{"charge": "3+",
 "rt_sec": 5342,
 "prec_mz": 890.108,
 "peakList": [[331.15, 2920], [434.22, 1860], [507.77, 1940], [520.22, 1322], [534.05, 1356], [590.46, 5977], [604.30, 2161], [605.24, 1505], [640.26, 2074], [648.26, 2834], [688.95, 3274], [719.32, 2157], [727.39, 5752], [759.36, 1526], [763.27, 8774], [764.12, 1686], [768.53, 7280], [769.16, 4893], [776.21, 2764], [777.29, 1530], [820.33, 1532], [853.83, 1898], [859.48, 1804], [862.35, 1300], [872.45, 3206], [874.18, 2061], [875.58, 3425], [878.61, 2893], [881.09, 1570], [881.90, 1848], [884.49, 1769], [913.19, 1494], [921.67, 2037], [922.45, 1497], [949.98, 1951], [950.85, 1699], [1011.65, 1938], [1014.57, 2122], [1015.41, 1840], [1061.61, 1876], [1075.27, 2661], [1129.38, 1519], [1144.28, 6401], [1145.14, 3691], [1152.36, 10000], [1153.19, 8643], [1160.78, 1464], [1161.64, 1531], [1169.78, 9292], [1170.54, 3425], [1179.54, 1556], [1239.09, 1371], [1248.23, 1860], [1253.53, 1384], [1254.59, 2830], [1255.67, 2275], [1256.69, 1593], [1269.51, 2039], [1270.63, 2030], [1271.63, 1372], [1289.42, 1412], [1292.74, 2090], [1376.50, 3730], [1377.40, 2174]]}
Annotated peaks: y20++ = 1169.78 | b9++ = 590.46 | b5 = 727.39 | y11 = 1376.50 | y11++ = 688.95 | b1 = 331.15 | b14++ = 878.61 | y5 = 648.26 | y6 = 776.21 | b17++ = 1075.27 | y11 M+1 = 1377.40 | b10 = 1292.74 | b4 = 640.26 | y8++ = 507.77 | b9 = 1179.54 | b9-H2O = 1161.64 | y6 M+1 = 777.29 | y9 = 1129.38 | y10 = 1289.42 | y4 = 520.22
Interpretation: (tmt)-TPVLSPQNLLSC(cam)DTHQQQGC(cam)R (99%)
Formula: C107[13C]4H183N34[15N]O37S2
Intensity explained: 33%
Backbone bonds with an ion: 12 of 20
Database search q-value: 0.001
Neutral mass: 2667.302 Da
Termini: one end was not made by the enzyme

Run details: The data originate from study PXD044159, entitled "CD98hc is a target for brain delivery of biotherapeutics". Origin (species): Homo sapiens. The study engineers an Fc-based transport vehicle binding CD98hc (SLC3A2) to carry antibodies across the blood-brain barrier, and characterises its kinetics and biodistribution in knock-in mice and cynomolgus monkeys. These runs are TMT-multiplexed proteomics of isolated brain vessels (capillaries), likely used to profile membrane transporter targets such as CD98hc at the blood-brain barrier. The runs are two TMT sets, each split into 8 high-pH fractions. The digestion used trypsin. Recorded with CID fragmentation (instrument: Orbitrap Fusion). Fragments were measured at unit resolution, so match them within 0.5 m/z.